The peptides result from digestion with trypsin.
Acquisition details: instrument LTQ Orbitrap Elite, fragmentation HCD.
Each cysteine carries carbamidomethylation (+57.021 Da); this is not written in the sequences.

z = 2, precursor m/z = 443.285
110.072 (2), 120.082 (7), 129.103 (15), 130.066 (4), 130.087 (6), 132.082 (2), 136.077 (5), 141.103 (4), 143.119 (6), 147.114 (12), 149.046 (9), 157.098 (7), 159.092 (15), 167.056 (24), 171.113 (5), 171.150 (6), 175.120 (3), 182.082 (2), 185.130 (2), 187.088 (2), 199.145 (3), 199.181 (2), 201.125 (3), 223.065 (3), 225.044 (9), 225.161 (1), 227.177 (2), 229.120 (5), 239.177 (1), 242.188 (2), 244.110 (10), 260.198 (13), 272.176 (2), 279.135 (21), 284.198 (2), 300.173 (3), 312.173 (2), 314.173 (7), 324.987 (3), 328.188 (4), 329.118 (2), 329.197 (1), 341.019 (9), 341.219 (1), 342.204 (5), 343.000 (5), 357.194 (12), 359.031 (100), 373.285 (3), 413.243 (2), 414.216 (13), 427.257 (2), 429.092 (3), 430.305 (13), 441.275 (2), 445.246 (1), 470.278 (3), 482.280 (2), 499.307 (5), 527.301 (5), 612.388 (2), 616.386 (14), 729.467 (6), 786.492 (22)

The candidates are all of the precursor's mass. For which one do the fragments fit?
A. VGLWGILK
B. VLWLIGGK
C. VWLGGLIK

Answer: A

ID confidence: near certain
Peak labels: 147.114 y1 | 260.198 y2 | 373.285 y3 | 430.305 y4 | 616.386 y5 | 729.467 y6 | 786.492 y7 | 157.098 b2 | 130.087 y1-NH3 | 129.103 a2 | 242.188 a3 | 284.198 internal-GIL | 357.194 internal-GLW | 414.216 internal-GLWG | 470.278 internal-LWGI | 159.092 imm(W)